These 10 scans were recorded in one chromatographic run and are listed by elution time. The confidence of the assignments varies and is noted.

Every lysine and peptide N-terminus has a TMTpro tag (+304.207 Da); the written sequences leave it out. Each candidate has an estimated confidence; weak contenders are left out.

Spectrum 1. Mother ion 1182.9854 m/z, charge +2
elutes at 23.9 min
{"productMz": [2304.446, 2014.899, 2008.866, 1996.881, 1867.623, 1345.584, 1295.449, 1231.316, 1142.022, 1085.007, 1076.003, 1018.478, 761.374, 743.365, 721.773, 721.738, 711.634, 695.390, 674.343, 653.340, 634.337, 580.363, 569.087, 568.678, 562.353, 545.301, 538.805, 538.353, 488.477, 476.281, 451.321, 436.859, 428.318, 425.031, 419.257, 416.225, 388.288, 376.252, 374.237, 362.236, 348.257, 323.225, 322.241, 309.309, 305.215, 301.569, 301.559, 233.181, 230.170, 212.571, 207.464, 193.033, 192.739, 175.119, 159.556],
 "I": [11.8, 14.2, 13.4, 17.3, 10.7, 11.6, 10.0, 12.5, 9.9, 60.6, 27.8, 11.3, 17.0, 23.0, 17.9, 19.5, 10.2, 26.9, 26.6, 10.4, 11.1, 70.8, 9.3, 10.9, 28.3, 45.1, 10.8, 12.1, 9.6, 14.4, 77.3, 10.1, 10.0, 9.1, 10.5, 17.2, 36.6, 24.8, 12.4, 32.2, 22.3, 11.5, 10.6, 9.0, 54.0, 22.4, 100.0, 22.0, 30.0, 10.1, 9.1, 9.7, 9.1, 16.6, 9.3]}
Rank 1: GGGS[Phospho]ESEQS[Phospho]EEEDEK [0.85]; or GGGSES[Phospho]EQS[Phospho]EEEDEK [0.10]
These differ only in where the modification sits.
Elemental formula: C76[13C]14H145N19[15N]4O46P2 | Share of listed intensity explained: 35% | Bonds covered: 6 of 14 | Species: Mus musculus | Precursor neutral mass: 2363.956 Da
Fragment annotation under the best match: 305.215 -> cleaved tag, 362.236 -> b1, 419.257 -> b2, 451.321 -> y1, 476.281 -> b3, 545.301 -> b4-98, 562.353 -> y2-18, 580.363 -> y2, 674.343 -> b5-98, 695.390 -> y3, 761.374 -> b6-98, 1018.478 -> b8-98

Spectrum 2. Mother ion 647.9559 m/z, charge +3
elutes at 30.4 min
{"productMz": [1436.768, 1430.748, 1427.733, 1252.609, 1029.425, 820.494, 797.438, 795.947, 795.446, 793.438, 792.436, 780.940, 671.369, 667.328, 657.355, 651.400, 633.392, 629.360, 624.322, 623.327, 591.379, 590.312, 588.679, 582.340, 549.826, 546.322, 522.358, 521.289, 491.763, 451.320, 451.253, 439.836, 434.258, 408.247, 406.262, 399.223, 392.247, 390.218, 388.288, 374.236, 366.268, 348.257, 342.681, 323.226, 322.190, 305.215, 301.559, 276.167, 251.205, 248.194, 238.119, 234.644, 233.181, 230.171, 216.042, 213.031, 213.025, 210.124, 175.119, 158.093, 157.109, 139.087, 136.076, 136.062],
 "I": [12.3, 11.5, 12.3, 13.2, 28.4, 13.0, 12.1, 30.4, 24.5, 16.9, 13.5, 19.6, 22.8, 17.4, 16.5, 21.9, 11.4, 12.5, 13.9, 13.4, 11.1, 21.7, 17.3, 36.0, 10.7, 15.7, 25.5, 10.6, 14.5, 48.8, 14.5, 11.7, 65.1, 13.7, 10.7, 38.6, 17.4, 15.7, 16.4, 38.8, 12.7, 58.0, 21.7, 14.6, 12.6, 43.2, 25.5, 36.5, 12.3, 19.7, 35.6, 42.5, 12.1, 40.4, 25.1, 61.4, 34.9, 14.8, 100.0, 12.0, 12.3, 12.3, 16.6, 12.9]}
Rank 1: ESS[Phospho]VY[Phospho]DISEHRR [0.95]
Elemental formula: C69[13C]7H123N21[15N]2O32P2 | Share of listed intensity explained: 32% | Bonds covered: 6 of 11 | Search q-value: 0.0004 | Species: Mus musculus | Precursor neutral mass: 1940.846 Da
Fragment annotation: 136.076 -> immonium Y, 157.109 -> y1-18, 158.093 -> y1-17, 175.119 -> y1, 216.042 -> immonium Y(ph), 234.644 -> y3^2, 305.215 -> cleaved tag, 342.681 -> y5^2, 390.218 -> y6-18^2, 399.223 -> y6^2, 406.262 -> a1, 434.258 -> b1, 451.253 -> y3-17, 521.289 -> b2, 590.312 -> b3-98, 667.328 -> y5-17, 797.438 -> y6

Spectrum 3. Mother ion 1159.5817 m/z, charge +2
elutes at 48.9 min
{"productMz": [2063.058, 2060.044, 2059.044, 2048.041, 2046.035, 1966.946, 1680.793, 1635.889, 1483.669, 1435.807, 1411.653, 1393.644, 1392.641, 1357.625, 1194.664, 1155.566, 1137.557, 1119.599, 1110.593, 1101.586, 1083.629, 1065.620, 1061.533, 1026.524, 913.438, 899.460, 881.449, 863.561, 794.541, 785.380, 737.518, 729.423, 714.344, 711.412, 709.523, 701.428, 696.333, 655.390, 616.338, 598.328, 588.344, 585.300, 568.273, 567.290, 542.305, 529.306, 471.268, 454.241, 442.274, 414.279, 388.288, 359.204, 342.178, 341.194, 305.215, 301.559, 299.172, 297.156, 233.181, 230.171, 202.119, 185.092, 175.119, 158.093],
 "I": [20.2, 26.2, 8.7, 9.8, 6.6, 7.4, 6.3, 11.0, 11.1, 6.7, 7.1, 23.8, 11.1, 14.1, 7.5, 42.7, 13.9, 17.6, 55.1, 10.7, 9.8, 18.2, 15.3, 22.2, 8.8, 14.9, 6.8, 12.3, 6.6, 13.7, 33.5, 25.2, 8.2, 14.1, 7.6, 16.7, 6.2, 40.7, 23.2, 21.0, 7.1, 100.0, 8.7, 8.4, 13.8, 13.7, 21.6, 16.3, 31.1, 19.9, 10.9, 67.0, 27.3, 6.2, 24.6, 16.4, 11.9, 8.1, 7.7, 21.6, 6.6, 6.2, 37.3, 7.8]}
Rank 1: KGS[Phospho]SDELQAEPEPSR [0.98]
Elemental formula: C82[13C]14H159N22[15N]4O37P | Share of listed intensity explained: 52% | Bonds covered: 11 of 14 | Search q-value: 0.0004 | Species: Mus musculus | Precursor neutral mass: 2317.149 Da
Fragment annotation: 158.093 -> y1-17, 175.119 -> y1, 185.092 -> internal-PS, 305.215 -> cleaved tag, 341.194 -> y3-18, 342.178 -> y3-17, 359.204 -> y3, 567.290 -> y5-18, 568.273 -> y5-17, 585.300 -> y5, 696.333 -> y6-18, 709.523 -> a1, 714.344 -> y6, 737.518 -> b1, 785.380 -> y7, 794.541 -> b2, 863.561 -> b3-98, 913.438 -> y8, 1026.524 -> y9, 1065.620 -> b5-98, 1110.593 -> precursor-98^2, 1137.557 -> y10-18, 1155.566 -> y10, 1194.664 -> b6-98, 1357.625 -> y12, 1435.807 -> b8-98, 1483.669 -> y14-98, 1635.889 -> b10-98

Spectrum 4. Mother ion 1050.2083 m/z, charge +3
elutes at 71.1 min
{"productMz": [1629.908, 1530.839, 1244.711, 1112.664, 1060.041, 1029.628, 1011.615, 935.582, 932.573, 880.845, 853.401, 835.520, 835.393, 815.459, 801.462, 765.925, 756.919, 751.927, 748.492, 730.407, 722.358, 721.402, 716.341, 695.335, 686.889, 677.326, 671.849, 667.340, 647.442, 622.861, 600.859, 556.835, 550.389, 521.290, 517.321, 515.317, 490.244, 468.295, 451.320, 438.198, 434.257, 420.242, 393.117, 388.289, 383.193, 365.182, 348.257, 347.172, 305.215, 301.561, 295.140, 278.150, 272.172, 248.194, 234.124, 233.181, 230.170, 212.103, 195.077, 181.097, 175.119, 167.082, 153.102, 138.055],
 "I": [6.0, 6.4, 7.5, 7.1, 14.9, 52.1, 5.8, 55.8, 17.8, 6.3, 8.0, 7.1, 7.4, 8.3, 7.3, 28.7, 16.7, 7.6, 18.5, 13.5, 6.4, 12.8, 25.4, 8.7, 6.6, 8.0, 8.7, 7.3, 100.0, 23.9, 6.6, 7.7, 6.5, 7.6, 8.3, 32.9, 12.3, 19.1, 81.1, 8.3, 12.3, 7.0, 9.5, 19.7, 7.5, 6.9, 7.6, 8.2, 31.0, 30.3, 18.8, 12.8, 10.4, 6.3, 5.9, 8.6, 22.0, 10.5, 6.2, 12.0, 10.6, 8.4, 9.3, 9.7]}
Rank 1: EKS[Phospho]PPDQSAVPNT[Phospho]PPSTPVK [0.99]
Elemental formula: C114[13C]21H223N27[15N]6O47P2 | Share of listed intensity explained: 62% | Bonds covered: 9 of 19 | Species: Mus musculus | Precursor neutral mass: 3147.603 Da
Fragment annotation: 212.103 -> internal-PN, 305.215 -> cleaved tag, 383.193 -> internal-PPST, 393.117 -> internal-PNT[Phospho], 434.257 -> b1, 438.198 -> internal-PPDQ, 451.320 -> y1, 468.295 -> b3-98^2, 515.317 -> y7^2, 550.389 -> y2, 556.835 -> y8-98^2, 622.861 -> b6-98^2, 647.442 -> y3, 671.849 -> b6^2, 686.889 -> b7-98^2, 730.407 -> b8-98^2, 748.492 -> y4, 765.925 -> b9-98^2, 815.459 -> b10-98^2, 835.520 -> y5, 932.573 -> y6, 935.582 -> b3-98, 1011.615 -> y7-18, 1029.628 -> y7, 1060.041 -> b14-98^2, 1112.664 -> y8-98, 1244.711 -> b6-98, 1530.839 -> b9-98, 1629.908 -> b10-98

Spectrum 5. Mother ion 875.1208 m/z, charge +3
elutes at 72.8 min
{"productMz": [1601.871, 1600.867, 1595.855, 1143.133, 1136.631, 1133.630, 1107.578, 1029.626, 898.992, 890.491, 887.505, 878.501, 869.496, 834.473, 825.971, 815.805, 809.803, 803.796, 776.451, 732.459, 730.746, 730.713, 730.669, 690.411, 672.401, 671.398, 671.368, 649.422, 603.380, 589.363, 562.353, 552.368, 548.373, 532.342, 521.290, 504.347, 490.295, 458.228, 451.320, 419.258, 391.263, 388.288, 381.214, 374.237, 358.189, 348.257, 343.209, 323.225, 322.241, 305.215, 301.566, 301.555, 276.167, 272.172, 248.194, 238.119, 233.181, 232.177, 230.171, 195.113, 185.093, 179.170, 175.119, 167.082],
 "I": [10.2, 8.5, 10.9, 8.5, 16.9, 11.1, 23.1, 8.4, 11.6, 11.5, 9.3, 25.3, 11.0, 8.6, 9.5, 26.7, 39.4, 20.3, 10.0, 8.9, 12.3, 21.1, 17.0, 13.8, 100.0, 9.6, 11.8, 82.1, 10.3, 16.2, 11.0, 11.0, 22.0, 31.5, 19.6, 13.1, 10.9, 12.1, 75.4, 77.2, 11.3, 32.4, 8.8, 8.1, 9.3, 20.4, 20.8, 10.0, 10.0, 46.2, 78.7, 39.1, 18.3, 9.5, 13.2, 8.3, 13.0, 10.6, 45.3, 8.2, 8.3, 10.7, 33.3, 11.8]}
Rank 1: NLGT[Phospho]PTSSTPRPSIT[Phospho]PTK [0.30]; or NLGTPTS[Phospho]STPRPSIT[Phospho]PTK [0.15]; or NLGTPTSST[Phospho]PRPSIT[Phospho]PTK [0.15]; or NLGTPT[Phospho]SSTPRPSIT[Phospho]PTK [0.10]; or another sequence or form [0.30]
These differ only in where the modification sits.
Precursor neutral mass: 2622.341 Da
Fragment annotation under the best match: 305.215 -> cleaved tag, 391.263 -> a1, 419.258 -> b1, 451.320 -> y1, 504.347 -> a2, 532.342 -> b2, 552.368 -> y2, 589.363 -> b3, 649.422 -> y3, 672.401 -> b4-98, 732.459 -> y4-98, 878.501 -> y14-98^2, 1029.626 -> y7-98

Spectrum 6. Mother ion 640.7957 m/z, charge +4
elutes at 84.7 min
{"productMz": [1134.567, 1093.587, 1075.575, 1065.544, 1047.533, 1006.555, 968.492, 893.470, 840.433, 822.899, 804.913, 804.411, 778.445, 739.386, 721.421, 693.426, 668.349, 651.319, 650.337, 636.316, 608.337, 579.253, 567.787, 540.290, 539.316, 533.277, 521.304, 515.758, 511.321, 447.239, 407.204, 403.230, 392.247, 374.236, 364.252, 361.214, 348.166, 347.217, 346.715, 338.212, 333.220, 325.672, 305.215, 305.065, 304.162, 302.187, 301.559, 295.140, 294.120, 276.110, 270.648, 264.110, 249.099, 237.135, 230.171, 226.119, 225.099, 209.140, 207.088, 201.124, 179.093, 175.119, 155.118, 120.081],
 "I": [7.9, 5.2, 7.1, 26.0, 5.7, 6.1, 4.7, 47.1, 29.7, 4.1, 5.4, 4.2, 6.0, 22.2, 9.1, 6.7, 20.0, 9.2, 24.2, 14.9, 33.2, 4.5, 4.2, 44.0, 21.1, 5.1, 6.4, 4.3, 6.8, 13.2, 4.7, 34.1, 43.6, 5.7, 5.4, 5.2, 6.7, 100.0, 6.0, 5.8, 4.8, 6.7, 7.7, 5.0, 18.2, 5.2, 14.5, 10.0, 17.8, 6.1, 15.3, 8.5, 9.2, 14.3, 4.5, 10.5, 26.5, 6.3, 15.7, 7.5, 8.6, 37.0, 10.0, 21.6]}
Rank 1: SFS[Phospho]LGDLSHS[Phospho]PQTAQHVER [0.99]
Elemental formula: C97[13C]7H165N29[15N]2O40P2 | Share of listed intensity explained: 69% | Bonds covered: 11 of 18 | Species: Mus musculus | Precursor neutral mass: 2559.154 Da
Fragment annotation: 120.081 -> immonium F, 175.119 -> y1, 201.124 -> internal-LS, 207.088 -> internal-SH-18, 209.140 -> internal-HV-28, 225.099 -> internal-SH, 226.119 -> internal-PQ, 237.135 -> internal-HV, 270.648 -> y4^2, 304.162 -> y2, 305.065 -> internal-HS[Phospho], 305.215 -> cleaved tag, 325.672 -> y5-18^2, 364.252 -> a1, 392.247 -> b1, 403.230 -> y3, 511.321 -> a2, 521.304 -> b2-18, 533.277 -> y9^2, 539.316 -> b2, 540.290 -> y4, 567.787 -> y10-98^2, 608.337 -> b3-98, 636.316 -> y11-98^2, 650.337 -> y5-18, 651.319 -> y5-17, 668.349 -> y5, 721.421 -> b4-98, 739.386 -> y6, 778.445 -> b5-98, 840.433 -> y7, 893.470 -> b6-98, 968.492 -> y8, 1006.555 -> b7-98, 1047.533 -> y9-18, 1065.544 -> y9, 1093.587 -> b8-98, 1134.567 -> y10-98

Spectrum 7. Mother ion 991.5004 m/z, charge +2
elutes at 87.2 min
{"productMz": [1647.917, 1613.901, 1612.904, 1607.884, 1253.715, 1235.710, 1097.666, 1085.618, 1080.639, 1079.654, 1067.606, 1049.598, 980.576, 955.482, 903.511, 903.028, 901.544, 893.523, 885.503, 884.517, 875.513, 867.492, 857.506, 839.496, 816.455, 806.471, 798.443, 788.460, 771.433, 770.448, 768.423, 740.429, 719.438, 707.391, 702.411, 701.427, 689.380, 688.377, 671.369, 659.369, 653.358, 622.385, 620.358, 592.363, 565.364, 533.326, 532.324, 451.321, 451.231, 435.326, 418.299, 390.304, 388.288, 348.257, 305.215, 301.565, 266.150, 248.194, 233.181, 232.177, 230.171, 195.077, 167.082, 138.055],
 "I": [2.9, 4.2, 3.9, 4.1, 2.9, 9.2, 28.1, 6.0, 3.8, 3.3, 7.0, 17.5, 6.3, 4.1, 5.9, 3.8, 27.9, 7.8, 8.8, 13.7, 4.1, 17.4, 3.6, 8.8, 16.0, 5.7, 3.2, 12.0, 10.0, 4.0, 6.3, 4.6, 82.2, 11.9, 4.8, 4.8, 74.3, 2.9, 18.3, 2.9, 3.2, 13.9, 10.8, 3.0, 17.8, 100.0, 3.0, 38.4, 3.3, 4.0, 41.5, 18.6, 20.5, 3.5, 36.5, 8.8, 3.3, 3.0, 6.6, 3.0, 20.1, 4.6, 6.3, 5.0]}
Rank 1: LDSS[Phospho]PVLS[Phospho]PGNK [0.99]
Elemental formula: C68[13C]14H140N16[15N]4O31P2 | Share of listed intensity explained: 62% | Bonds covered: 7 of 11 | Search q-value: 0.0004 | Species: Mus musculus | Precursor neutral mass: 1980.986 Da
Fragment annotation: 305.215 -> cleaved tag, 390.304 -> a1, 418.299 -> b1, 451.321 -> y1, 533.326 -> b2, 565.364 -> y2, 592.363 -> a3, 620.358 -> b3, 622.385 -> y3, 689.380 -> b4-98, 701.427 -> y4-18, 702.411 -> y4-17, 719.438 -> y4, 788.460 -> y5-98, 885.503 -> b6-98, 901.544 -> y6-98, 1097.666 -> y8-98

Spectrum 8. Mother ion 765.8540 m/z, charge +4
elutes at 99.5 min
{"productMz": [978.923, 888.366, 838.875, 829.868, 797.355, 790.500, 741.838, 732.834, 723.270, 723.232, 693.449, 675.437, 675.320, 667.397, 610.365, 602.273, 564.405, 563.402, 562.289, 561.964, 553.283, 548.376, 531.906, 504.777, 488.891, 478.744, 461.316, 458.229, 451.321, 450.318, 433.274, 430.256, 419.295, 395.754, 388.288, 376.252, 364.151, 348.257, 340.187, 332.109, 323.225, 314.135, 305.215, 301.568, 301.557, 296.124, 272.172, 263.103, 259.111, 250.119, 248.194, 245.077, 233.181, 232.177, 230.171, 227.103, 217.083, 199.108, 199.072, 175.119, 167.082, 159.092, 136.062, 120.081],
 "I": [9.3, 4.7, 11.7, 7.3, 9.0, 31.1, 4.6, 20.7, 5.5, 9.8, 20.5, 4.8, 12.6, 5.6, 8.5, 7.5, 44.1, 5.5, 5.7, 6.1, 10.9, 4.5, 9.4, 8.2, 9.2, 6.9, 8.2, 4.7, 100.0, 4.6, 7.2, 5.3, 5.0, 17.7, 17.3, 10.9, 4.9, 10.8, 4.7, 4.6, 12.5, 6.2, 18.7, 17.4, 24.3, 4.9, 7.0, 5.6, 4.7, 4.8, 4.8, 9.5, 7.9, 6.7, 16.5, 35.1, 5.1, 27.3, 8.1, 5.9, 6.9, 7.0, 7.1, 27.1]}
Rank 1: RHS[Phospho]WHDEDDETFDESPELK [0.98]
Elemental formula: C117[13C]14H193N30[15N]4O48P | Share of listed intensity explained: 61% | Bonds covered: 6 of 18 | Species: Mus musculus | Precursor neutral mass: 3059.387 Da
Fragment annotation: 120.081 -> immonium F, 159.092 -> immonium W, 199.072 -> internal-ES-18, 199.108 -> internal-PE-28, 217.083 -> internal-ES, 227.103 -> internal-PE, 245.077 -> internal-DE, 263.103 -> internal-FD, 296.124 -> internal-ESP-18, 305.215 -> cleaved tag, 314.135 -> internal-ESP, 332.109 -> internal-DES, 340.187 -> internal-PEL, 364.151 -> internal-TFD, 395.754 -> y4^2, 451.321 -> y1, 461.316 -> b1, 553.283 -> b6-98^2, 564.405 -> y2, 602.273 -> b6^2, 667.397 -> b3-98, 675.320 -> b8-98^2, 675.437 -> y3-18, 693.449 -> y3, 732.834 -> b9-98^2, 790.500 -> y4, 797.355 -> b10-98^2, 978.923 -> b13-98^2

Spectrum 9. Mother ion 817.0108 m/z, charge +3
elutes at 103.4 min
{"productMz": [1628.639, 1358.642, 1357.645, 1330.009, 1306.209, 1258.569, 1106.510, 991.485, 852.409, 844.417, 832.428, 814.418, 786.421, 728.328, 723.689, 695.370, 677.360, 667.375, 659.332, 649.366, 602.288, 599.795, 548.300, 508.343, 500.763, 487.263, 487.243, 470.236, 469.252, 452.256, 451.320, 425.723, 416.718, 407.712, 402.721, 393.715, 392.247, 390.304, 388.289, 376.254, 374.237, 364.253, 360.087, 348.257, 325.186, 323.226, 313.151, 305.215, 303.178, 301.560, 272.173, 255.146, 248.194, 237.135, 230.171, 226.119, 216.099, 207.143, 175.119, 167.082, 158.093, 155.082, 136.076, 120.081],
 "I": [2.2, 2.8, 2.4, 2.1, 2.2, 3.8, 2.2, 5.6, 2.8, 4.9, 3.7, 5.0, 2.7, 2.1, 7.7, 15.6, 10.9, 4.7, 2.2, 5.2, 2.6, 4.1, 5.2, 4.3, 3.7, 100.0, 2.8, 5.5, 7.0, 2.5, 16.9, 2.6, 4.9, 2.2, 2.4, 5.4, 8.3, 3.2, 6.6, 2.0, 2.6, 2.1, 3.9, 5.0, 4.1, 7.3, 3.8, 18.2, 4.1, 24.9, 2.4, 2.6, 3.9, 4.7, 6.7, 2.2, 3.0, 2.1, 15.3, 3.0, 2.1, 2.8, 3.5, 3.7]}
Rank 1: SSS[Phospho]FHVS[Phospho]M[Oxidation]DFLEDPSQR [0.60]; or SS[Phospho]SFHVS[Phospho]M[Oxidation]DFLEDPSQR [0.30]; or S[Phospho]SSFHVS[Phospho]M[Oxidation]DFLEDPSQR [0.05]
These differ only in where the modification sits.
Species: Mus musculus | Precursor neutral mass: 2448.011 Da
Fragment annotation under the best match: 120.081 -> immonium F, 158.093 -> y1-17, 175.119 -> y1, 216.099 -> internal-SQ, 237.135 -> internal-HV, 303.178 -> y2, 305.215 -> cleaved tag, 313.151 -> internal-PSQ, 364.253 -> a1, 392.247 -> b1, 416.718 -> b5-98^2, 469.252 -> y4-18, 470.236 -> y4-17, 487.243 -> y8-18^2, 487.263 -> y4, 548.300 -> b3-98, 602.288 -> y5, 695.370 -> b4-98, 832.428 -> b5-98, 844.417 -> y7, 991.485 -> y8, 1106.510 -> y9

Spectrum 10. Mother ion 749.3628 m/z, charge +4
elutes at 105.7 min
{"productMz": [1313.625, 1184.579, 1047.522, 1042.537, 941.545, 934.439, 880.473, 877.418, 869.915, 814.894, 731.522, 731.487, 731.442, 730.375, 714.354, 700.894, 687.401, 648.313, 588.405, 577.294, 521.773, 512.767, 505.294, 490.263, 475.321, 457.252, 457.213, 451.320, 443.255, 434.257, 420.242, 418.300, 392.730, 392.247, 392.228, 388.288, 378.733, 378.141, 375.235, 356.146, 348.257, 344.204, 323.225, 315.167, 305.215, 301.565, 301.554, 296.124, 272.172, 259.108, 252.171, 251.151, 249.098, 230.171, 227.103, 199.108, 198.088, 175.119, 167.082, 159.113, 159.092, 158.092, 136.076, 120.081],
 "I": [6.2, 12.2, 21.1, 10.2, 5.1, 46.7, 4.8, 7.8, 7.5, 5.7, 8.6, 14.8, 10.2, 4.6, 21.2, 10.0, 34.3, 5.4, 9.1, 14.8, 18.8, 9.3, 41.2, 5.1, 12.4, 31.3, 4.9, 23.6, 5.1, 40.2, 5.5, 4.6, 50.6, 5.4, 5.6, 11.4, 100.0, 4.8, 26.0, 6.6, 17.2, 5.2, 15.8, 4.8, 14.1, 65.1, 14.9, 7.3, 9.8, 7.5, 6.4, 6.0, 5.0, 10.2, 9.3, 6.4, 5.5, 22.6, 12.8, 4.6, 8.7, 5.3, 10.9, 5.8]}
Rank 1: EALS[Phospho]PEEVQSVQEHLGYHSDSLR [0.99]
Elemental formula: C119[13C]7H198N33[15N]2O47P | Share of listed intensity explained: 39% | Bonds covered: 12 of 22 | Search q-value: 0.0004 | Species: Mus musculus | Precursor neutral mass: 2993.422 Da
Fragment annotation: 136.076 -> immonium Y, 158.092 -> y1-17, 175.119 -> y1, 305.215 -> cleaved tag, 315.167 -> internal-VQS, 356.146 -> internal-PEE, 375.235 -> y3, 378.141 -> internal-LS[Phospho]P, 434.257 -> b1, 490.263 -> y4, 505.294 -> b2, 577.294 -> y5, 648.313 -> y11-18^2, 687.401 -> b4-98, 714.354 -> y6, 869.915 -> y15-17^2, 877.418 -> y7, 934.439 -> y8, 1042.537 -> b7-98, 1047.522 -> y9, 1184.579 -> y10, 1313.625 -> y11

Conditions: Species of origin: Mus musculus. Brain proteome and phosphoproteome of APP knock-in (NL-G-F) mice were profiled with TMT labelling and compared with wild type controls to understand molecular changes in amyloid pathology. Experimental condition: material: brain. The peptides result from digestion with trypsin. Acquisition: HCD on Q Exactive HF.